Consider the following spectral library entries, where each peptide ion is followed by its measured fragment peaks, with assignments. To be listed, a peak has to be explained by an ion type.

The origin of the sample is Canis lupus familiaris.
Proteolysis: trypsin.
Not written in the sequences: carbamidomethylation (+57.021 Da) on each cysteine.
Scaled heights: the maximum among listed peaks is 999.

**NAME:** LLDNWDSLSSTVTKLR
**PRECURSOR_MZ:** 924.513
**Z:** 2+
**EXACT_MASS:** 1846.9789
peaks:
mz=175.123 int=58 y1+; mz=199.187 int=161 a2+; mz=227.176 int=115 b2+;
mz=342.198 int=203 b3+; mz=456.263 int=133 b4+; mz=517.358 int=104 y4+;
mz=616.405 int=74 y5+; mz=717.461 int=63 y6+; mz=804.506 int=102 y7+;
mz=891.532 int=194 y8+; mz=1206.708 int=94 y11+; mz=1506.818 int=83 y13+;
mz=1621.856 int=165 y14+; mz=1848.011 int=999 prec+
Confidence in the match: very strong

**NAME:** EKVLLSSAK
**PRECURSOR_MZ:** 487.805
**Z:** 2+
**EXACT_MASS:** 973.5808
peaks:
mz=147.117 int=478 y1+; mz=218.155 int=670 y2+; mz=240.143 int=779 b2-H2O+;
mz=244.146 int=139 y5-H2O++; mz=258.154 int=519 b2+; mz=305.187 int=470 y3+;
mz=339.208 int=192 b3-H2O+; mz=357.217 int=277 b3+; mz=392.224 int=999 y4+;
mz=505.309 int=332 y5+
Confidence in the match: very strong